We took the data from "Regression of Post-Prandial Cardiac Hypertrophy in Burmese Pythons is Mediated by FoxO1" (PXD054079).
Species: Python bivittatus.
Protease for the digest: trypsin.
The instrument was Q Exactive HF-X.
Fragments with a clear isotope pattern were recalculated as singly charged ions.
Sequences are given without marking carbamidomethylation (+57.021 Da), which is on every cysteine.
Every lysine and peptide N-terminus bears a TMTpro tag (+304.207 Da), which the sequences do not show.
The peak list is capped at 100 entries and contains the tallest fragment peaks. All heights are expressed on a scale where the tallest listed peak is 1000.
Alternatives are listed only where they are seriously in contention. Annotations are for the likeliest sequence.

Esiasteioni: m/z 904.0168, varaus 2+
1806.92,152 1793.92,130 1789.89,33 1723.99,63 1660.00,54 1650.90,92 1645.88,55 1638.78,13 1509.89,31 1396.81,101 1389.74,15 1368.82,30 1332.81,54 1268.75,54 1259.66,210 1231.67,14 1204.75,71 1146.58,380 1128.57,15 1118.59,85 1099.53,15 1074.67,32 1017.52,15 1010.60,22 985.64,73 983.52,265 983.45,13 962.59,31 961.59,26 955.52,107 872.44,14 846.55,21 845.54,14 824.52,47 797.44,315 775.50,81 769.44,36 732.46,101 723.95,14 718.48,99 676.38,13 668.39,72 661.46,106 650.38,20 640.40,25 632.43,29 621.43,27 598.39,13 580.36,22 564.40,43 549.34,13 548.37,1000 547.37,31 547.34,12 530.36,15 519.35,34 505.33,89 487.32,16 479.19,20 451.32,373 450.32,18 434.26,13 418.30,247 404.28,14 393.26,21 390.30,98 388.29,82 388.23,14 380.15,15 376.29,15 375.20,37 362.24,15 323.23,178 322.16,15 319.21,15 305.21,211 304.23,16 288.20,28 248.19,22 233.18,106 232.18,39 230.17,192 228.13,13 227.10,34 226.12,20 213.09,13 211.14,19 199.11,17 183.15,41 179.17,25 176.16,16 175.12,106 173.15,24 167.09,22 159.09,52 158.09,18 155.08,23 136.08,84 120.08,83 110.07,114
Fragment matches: 451.32 = y1 | 548.37 = y2 | 661.46 = y3 | 824.52 = y4 | 1010.60 = y5 | 1389.74 = y8 | 418.30 = b1 | 505.33 = b2 | 668.39 = b3 | 797.44 = b4 | 983.52 = b5 | 1146.58 = b6 | 1259.66 = b7 | 530.36 = y2-H2O | 487.32 = b2-H2O | 650.38 = b3-H2O | 1128.57 = b6-H2O | 390.30 = a1 | 640.40 = a3 | 769.44 = a4 | 955.52 = a5 | 1118.59 = a6 | 1231.67 = a7 | 183.15 = internal IP-CO | 211.14 = internal IP | 380.15 = internal SYE | 479.19 = internal YEW | 136.08 = imm(Y) | 159.09 = imm(W) | 305.21 = whole tag
Proposed peptide: LSYEWYIPK (0.99)
Modifications: only the fixed ones; Elemental formula: C76[13C]14H133N13[15N]4O21; Monoisotopic mass: 1806.0213 Da; Precursor mass error: -1.2 ppm; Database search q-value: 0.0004; Precursor neutral mass: 1806.019 Da; Residues the ladder does not order: none